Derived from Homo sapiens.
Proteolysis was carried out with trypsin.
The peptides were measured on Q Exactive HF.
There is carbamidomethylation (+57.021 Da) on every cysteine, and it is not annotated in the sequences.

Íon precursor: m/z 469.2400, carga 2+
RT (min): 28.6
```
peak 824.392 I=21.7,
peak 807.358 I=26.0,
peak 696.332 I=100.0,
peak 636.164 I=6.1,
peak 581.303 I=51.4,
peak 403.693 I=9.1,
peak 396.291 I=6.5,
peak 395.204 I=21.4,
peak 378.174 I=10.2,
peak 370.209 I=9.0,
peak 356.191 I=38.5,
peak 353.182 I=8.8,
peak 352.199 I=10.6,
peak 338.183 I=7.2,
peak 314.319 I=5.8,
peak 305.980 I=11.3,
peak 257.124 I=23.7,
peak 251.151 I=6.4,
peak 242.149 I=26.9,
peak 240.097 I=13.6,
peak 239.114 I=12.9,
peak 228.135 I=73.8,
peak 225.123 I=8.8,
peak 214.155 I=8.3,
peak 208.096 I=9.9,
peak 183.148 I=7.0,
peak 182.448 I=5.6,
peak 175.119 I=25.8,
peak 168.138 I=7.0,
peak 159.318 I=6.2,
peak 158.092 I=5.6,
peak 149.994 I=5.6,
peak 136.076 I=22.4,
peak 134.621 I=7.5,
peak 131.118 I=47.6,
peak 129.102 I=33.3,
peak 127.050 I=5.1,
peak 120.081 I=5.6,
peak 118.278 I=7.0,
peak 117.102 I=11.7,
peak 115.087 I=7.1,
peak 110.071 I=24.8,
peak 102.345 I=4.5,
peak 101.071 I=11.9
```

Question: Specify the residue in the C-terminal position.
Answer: That is arginine (R).

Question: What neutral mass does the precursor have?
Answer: That works out to 936.465 Da: (m/z − 1.00728) × 2.

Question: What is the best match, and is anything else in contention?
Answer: LQDSVGYR (prob. 99%)

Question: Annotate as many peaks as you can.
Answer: 175.119: y1, 338.183: y2, 395.204: y3, 581.303: y5, 696.332: y6, 824.392: y7, 242.149: b2, 158.092: y1-NH3, 378.174: y3-NH3, 807.358: y7-NH3, 403.693: y7-H2O++, 225.123: b2-NH3, 214.155: a2, 101.071: imm Q, 136.076: imm Y

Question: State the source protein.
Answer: Microsomal triglyceride transfer protein large subunit (MTTP, P55157), residues 51 to 58.